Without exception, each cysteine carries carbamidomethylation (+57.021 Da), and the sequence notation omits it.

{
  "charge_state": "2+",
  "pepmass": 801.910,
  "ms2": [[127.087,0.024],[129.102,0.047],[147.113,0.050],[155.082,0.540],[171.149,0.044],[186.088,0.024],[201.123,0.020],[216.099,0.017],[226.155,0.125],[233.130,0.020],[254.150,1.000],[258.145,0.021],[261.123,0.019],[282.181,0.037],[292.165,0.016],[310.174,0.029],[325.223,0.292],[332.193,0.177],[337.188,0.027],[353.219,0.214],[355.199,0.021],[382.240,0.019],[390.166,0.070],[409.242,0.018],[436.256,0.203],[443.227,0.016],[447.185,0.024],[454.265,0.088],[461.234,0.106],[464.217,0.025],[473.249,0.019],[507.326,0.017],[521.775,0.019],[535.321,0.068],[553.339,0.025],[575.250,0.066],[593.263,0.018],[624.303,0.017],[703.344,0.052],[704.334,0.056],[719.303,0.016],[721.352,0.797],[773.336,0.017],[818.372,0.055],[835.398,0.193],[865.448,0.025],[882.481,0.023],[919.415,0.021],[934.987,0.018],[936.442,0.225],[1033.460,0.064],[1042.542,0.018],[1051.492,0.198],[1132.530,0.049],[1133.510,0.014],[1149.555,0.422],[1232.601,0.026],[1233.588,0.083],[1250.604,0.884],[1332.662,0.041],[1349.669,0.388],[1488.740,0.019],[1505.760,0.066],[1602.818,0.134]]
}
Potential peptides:
1) PGVVTVNTNPYEGQK: 0.99
Modified residues: none
Calculated monoisotopic mass: 1601.8049 Da
Explained intensity: 89%
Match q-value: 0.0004
Measured neutral mass: 1601.805 Da
Order not shown by the fragments: G13-Q14
Peak assignments: 127.09 -> a2+, 129.10 -> y1-H2O+, 147.11 -> y1+, 155.08 -> b2+, 186.09 -> GQ internal, 201.12 -> VT internal, 216.10 -> NT internal, 226.16 -> a3+, 233.13 -> PY-CO internal, 254.15 -> b3+, 258.15 -> y2-NH3+, 261.12 -> PY internal, 325.22 -> a4+, 332.19 -> y3+, 353.22 -> b4+, 390.17 -> PYE internal, 436.26 -> b5-H2O+, 443.23 -> y4-H2O+, 447.19 -> PYEG internal, 454.27 -> b5+, 461.23 -> y4+, 535.32 -> b6-H2O+, 553.34 -> b6+, 575.25 -> PYEGQ internal, 624.30 -> y5+, 703.34 -> y6-H2O+, 721.35 -> y6+, 818.37 -> y7-NH3+, 835.40 -> y7+, 865.45 -> b9-NH3+, 919.42 -> y8-NH3+, 936.44 -> y8+, 1033.46 -> y9-NH3+, 1132.53 -> y10-NH3+, 1149.56 -> y10+, 1232.60 -> y11-H2O+, 1250.60 -> y11+, 1349.67 -> y12+, 1488.74 -> y14-NH3+, 1505.76 -> y14+, 1602.82 -> prec+

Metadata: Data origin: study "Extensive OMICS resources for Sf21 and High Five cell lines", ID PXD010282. Species in the dataset: Spodoptera frugiperda and Trichoplusia ni. For digestion, trypsin was used. The peak lists were processed by MaxQuant, which moves fragments of known charge to their 1+ m/z.